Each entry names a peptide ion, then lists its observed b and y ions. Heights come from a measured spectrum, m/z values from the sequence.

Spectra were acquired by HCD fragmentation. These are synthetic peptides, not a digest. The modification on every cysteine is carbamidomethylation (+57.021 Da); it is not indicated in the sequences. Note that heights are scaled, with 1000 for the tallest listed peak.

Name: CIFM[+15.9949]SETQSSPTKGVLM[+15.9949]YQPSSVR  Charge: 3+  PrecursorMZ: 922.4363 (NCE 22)
	175.119|103 (y1)
	274.122|367 (b2)
	545.304|136 (y5)
	789.919|180 (y14(2+))
	833.435|212 (y15(2+))
	835.382|347 (b15(2+))
	876.951|371 (y16(2+))
	983.461|163 (y8)
	991.504|179 (y18(2+))
	1056.026|160 (y19(2+))
	1096.546|188 (y9)
	1099.542|550 (y20(2+))
	1111.002|215 (b19(2+))
	1173.059|215 (y21(2+))
	1246.593|1000 (y22(2+))

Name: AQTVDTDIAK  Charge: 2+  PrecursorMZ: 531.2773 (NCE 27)
	147.113|97 (y1)
	200.103|541 (b2)
	218.150|53 (y2)
	301.151|146 (b3)
	331.234|44 (y3)
	515.246|59 (b5)
	547.309|88 (y5)
	662.336|283 (y6)
	761.404|293 (y7)
	862.452|1000 (y8)

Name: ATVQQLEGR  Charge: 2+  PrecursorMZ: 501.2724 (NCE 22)
	173.092|314 (b2)
	175.119|32 (y1)
	232.140|317 (y2)
	272.160|62 (b3)
	361.183|359 (y3)
	365.696|317 (y6(2+))
	400.219|198 (b4)
	415.230|958 (y7(2+))
	465.754|203 (y8(2+))
	474.267|479 (y4)
	528.278|124 (b5)
	602.326|807 (y5)
	641.362|103 (b6)
	730.384|1000 (y6)
	770.404|81 (b7)
	827.426|14 (b8)
	829.453|474 (y7)
	930.500|16 (y8)

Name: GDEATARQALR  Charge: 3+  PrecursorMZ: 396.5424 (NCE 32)
	173.056|252 (b2)
	175.119|284 (y1)
	288.203|49 (y2)
	302.098|41 (b3)
	322.204|58 (y5(2+))
	357.722|242 (y6(2+))
	359.240|76 (y3)
	373.135|3 (b4)
	408.246|630 (y7(2+))
	443.764|1000 (y8(2+))
	487.299|120 (y4)
	508.286|786 (y9(2+))
	565.799|26 (y10(2+))
	714.437|3 (y6)

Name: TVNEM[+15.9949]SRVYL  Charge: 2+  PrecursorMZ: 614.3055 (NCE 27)
	132.102|44 (y1)
	201.123|306 (b2)
	295.165|199 (y2)
	315.166|57 (b3)
	394.234|10 (y3)
	417.692|71 (b7(2+))
	444.209|20 (b4)
	457.226|13 (y7(2+))
	467.227|52 (b8(2+))
	514.247|108 (y8(2+))
	548.758|27 (b9(2+))
	550.335|36 (y4)
	563.782|10 (y9(2+))
	637.367|130 (y5)
	784.402|175 (y6)
	834.377|78 (b7)
	913.445|182 (y7)
	933.446|230 (b8)
	1027.488|1000 (y8)
	1096.509|50 (b9)
	1126.556|20 (y9)

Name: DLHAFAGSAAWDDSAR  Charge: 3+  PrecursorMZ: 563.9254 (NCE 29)
	175.119|577 (y1)
	219.111|29 (b4(2+))
	229.118|26 (b2)
	333.188|281 (y3)
	366.177|160 (b3)
	375.164|146 (y6(2+))
	400.190|141 (b8(2+))
	410.683|47 (y7(2+))
	435.709|58 (b9(2+))
	437.214|181 (b4)
	448.215|381 (y4)
	563.242|1000 (y5)
	584.283|142 (b5)
	655.320|141 (b6)
	712.341|128 (b7)
	749.321|851 (y6)
	799.373|196 (b8)
	820.358|267 (y7)
	870.410|172 (b9)
	891.396|49 (y8)
	941.448|289 (b10)

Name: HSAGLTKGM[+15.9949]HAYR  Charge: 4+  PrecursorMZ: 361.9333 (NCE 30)
	175.119|294 (y1)
	225.098|360 (b2)
	273.643|261 (y4(2+))
	296.135|113 (b3)
	338.182|503 (y2)
	353.157|979 (b4)
	375.671|170 (y6(2+))
	409.219|1000 (y3)
	439.719|230 (y7(2+))
	466.241|383 (b5)
	490.243|170 (y8(2+))
	546.278|275 (y4)
	575.295|50 (y10(2+))
	750.335|171 (y6)

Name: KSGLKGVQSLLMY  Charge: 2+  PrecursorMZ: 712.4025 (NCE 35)
	182.081|1000 (y1)
	216.134|43 (b2)
	313.122|378 (y2)
	335.716|27 (b7(2+))
	386.240|88 (b4)
	399.745|28 (b8(2+))
	443.261|86 (b9(2+))
	499.803|250 (b10(2+))
	514.335|61 (b5)
	556.345|122 (b11(2+))
	621.866|39 (b12(2+))
	670.425|85 (b7)
	798.483|99 (b8)
	885.515|77 (b9)
	998.599|181 (b10)
	1111.683|222 (b11)

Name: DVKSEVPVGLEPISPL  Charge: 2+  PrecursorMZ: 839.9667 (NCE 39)
	132.102|20 (y1)
	215.103|19 (b2)
	229.155|1000 (y2)
	316.187|264 (y3)
	343.198|35 (b3)
	430.230|41 (b4)
	526.324|55 (y5)
	559.272|73 (b5)
	658.341|111 (b6)
	755.393|18 (b7)
	854.462|16 (b8)
	911.483|38 (b9)
	1024.567|13 (b10)
	1153.610|23 (b11)

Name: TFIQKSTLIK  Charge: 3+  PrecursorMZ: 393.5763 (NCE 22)
	147.113|138 (y1)
	187.144|12 (y3(2+))
	249.123|202 (b2)
	260.197|34 (y2)
	362.207|90 (b3)
	373.281|25 (y3)
	409.261|83 (y7(2+))
	460.266|47 (b8(2+))
	465.803|1000 (y8(2+))
	474.329|30 (y4)
	490.266|13 (b4)
	539.337|391 (y9(2+))
	561.361|76 (y5)
	689.456|181 (y6)
	817.514|43 (y7)
	919.525|12 (b8)

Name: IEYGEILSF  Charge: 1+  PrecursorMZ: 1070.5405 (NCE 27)
	166.086|8 (y1)
	243.134|221 (b2)
	253.118|81 (y2)
	366.202|41 (y3)
	406.197|115 (b3)
	463.219|463 (b4)
	479.286|22 (y4)
	592.261|1000 (b5)
	608.329|7 (y5)
	665.350|11 (y6)
	705.345|811 (b6)
	818.429|198 (b7)
	828.414|68 (y7)
	905.461|63 (b8)
	957.456|7 (y8)